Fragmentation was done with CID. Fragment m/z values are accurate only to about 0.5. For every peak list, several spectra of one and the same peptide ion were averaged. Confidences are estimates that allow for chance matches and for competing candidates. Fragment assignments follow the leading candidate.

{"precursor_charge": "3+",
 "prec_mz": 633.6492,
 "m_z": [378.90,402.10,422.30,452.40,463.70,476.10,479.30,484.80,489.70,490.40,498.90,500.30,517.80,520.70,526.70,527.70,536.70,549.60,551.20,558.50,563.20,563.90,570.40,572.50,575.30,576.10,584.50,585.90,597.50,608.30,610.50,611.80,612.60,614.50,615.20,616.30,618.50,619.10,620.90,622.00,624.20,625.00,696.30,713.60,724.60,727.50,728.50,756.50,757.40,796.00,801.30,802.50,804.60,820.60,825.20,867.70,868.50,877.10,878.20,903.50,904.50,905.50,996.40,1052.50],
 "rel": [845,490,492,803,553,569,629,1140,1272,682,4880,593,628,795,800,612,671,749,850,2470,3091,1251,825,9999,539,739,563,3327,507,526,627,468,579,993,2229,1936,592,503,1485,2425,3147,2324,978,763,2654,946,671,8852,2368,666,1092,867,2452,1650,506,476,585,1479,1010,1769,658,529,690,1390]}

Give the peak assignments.
756.50 y7, 378.90 y7++, 903.50 y8 +F, 520.70 y9++ +H, 570.40 y10++ +V, 696.30 y12++ +HN, 724.60 y13++ +G, 804.60 y14++ +C[Carbamidomethyl], 585.90 y15+++ +F, 996.40 b9, 498.90 b9++, 572.50 b10++ +F, 620.90 b11++ +P, 820.60 b15++, 877.10 b16++ +I, 489.70 b9-H2O++, 563.20 b10-H2O++, 757.40 y7 isotope, 904.50 y8 isotope

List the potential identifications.
1. GSFC[Carbamidomethyl]GHNVHFPLTNAIK, probability 99%